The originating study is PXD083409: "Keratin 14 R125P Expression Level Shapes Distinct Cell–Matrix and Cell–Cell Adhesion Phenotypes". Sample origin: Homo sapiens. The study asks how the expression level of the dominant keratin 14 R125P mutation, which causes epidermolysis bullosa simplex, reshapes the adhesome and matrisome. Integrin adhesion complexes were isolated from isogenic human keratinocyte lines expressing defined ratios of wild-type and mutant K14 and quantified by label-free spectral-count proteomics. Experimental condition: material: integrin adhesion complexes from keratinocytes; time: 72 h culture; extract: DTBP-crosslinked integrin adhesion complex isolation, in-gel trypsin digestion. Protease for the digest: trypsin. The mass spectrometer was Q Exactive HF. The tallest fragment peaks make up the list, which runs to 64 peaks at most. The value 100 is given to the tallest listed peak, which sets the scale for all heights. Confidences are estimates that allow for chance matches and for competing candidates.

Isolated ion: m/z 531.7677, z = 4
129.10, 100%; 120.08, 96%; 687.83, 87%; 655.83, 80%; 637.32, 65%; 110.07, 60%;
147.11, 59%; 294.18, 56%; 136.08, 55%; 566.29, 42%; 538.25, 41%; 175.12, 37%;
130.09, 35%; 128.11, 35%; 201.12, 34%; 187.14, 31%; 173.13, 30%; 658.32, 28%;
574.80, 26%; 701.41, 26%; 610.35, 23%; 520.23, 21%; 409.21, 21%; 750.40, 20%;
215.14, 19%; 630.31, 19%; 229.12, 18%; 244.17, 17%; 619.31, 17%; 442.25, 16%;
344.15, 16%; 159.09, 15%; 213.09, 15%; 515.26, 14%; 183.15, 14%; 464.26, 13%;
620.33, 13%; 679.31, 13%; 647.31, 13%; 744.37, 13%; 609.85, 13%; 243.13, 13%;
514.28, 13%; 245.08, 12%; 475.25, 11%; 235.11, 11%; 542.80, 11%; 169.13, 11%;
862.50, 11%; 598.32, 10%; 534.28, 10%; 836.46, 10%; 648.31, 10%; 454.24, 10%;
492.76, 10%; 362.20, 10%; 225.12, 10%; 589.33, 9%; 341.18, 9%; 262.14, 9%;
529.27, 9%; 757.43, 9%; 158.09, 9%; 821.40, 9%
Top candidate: GRLDSELRGM(+15.99)QDLVEDFK - 99%
Precursor error: +4.7 ppm
Matched intensity: 55%
Bond coverage: 13 of 17
Organism: Homo sapiens
Neutral mass: 2123.042 Da
Order not fixed by the main ion series: G1-D4, L7-R8
Identified fragments:
  120.08 Imm-F
  129.10 y1-H2O
  130.09 y1-NH3
  147.11 y1
  201.12 int. LD-CO
  215.14 int. EL-CO
  225.12 int. EL-H2O
  229.12 int. LD
  243.13 int. EL
  245.08 int. ED
  294.18 y2
  344.15 int. VED
  409.21 y3
  442.25 b4
  464.26 b8^2+
  492.76 b9^2+
  529.27 b5
  538.25 y4
  566.29 b10^2+
  619.31 y5-H2O
  630.31 b11^2+
  637.32 y5
  658.32 b6
  679.31 b12-NH3^2+
  687.83 b12^2+
  744.37 b13^2+
  750.40 y6